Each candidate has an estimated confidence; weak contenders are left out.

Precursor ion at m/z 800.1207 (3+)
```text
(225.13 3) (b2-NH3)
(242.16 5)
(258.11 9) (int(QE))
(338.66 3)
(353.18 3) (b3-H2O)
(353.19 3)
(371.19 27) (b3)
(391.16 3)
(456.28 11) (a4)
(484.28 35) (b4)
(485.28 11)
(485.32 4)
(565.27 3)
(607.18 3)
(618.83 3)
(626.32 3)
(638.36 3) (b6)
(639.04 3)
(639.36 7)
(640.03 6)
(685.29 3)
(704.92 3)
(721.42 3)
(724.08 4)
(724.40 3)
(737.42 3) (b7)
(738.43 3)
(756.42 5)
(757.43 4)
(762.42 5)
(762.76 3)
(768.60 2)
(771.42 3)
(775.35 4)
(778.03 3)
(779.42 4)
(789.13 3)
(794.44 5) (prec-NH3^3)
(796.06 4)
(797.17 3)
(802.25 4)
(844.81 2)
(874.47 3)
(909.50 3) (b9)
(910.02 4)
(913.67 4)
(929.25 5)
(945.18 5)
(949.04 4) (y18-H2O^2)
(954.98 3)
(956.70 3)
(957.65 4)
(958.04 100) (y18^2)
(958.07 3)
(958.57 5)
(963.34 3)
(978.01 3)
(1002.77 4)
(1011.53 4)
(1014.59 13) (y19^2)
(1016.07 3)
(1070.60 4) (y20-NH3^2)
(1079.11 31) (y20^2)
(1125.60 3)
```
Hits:
- IQEIPGVTATETLISLEQSIKK, 90%
Modified residues: none
Elemental formula: C106H184N26O36
Calculated monoisotopic mass: 2397.3367 Da
Precursor mass error: +1.5 ppm
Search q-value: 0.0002
Neutral mass: 2397.340 Da
Order not fixed by the main ion series: I1-Q2, P5-G6, T8-A9, T10-K22

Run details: Proteins were subjected to digestion with trypsin. Source instrument: timsTOF Pro.